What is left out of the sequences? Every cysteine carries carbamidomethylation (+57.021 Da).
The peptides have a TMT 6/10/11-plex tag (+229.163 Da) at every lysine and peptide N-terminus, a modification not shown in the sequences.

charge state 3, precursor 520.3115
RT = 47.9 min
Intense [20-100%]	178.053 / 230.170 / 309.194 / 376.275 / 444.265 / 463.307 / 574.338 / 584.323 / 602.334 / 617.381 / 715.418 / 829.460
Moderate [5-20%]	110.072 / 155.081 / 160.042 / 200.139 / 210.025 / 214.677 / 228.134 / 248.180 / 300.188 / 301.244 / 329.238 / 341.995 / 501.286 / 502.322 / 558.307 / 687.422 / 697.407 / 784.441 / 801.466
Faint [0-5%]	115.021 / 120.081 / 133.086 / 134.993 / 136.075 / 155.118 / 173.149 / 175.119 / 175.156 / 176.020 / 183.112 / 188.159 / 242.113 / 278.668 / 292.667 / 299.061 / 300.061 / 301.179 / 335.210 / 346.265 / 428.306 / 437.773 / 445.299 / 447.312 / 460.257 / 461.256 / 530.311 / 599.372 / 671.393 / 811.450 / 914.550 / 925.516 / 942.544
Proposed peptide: VDGTINLPGSK (0.99)
Mods: only the fixed ones
Precursor mass error: -0.3 ppm
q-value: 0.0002
Observed mass: 1557.913 Da
Order not shown by the fragments: P8-G9
Fragment annotation: 155.08 -> int PG; 200.14 -> int IN-CO; 228.13 -> int IN; 230.17 -> tag ion; 242.11 -> int PGS; 300.19 -> y_4-H2O²⁺; 301.24 -> a_1; 309.19 -> y_4²⁺; 329.24 -> b_1; 376.28 -> y_1; 444.27 -> b_2; 445.30 -> y_2-H2O; 463.31 -> y_2; 501.29 -> b_3; 502.32 -> y_3-H2O; 574.34 -> a_4; 584.32 -> b_4-H2O; 599.37 -> y_4-H2O; 602.33 -> b_4; 617.38 -> y_4; 687.42 -> a_5; 697.41 -> b_5-H2O; 715.42 -> b_5; 801.47 -> a_6; 811.45 -> b_6-H2O; 829.46 -> b_6; 914.55 -> a_7; 925.52 -> b_7-NH3; 942.54 -> b_7

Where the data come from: Digested with trypsin.